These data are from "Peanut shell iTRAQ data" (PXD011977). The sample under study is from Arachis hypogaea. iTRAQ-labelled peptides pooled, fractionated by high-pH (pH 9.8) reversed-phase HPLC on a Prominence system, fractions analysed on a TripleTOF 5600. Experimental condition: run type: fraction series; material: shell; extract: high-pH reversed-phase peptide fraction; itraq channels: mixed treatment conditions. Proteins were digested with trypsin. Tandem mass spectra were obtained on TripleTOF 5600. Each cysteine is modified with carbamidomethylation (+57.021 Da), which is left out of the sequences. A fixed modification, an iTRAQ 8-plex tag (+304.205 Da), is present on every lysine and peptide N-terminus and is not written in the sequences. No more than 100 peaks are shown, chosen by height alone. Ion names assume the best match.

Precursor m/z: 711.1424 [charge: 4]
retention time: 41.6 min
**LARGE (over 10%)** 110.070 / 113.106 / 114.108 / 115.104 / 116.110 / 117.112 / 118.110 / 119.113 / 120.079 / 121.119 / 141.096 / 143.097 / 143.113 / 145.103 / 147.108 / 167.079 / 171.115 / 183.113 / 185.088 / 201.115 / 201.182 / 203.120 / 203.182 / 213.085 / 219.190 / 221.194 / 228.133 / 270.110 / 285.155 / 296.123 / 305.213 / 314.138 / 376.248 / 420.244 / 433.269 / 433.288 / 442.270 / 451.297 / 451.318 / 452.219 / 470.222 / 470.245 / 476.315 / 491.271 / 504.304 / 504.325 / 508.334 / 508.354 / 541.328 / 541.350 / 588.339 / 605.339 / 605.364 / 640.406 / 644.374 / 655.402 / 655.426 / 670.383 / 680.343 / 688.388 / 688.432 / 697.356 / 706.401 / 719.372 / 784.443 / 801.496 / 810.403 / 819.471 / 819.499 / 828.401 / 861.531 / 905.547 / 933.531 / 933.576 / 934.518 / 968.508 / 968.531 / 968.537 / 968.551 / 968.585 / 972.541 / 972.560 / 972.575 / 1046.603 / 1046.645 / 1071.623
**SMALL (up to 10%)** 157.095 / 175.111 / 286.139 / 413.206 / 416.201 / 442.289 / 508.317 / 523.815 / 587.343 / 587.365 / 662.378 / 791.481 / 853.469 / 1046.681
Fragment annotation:
113.106 tag reporter
114.108 tag reporter
115.104 tag reporter
116.110 tag reporter
117.112 tag reporter
118.110 tag reporter
119.113 tag reporter
121.119 tag reporter
285.155 int(GIN)
305.213 tag ion
376.248 b1
433.269 b2
451.318 y1
470.222 int(PDTVG)
476.315 a3
504.304 b3
508.334 y2
587.343 b4-H2O
605.364 b4
655.402 y3
688.388 b5-H2O
706.401 b5
784.443 y4
819.499 b6
853.469 y5-H2O
933.531 b7
968.537 y6
1046.603 b8
Ranked matches: {"AGATTLNIPDTVGINMPSEFGK": "99%"}
Modifications: only the fixed ones; Mass error: +7.1 ppm; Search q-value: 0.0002; Neutral mass: 2840.540 Da; Residues the ladder does not order: P9-M16, P17-S18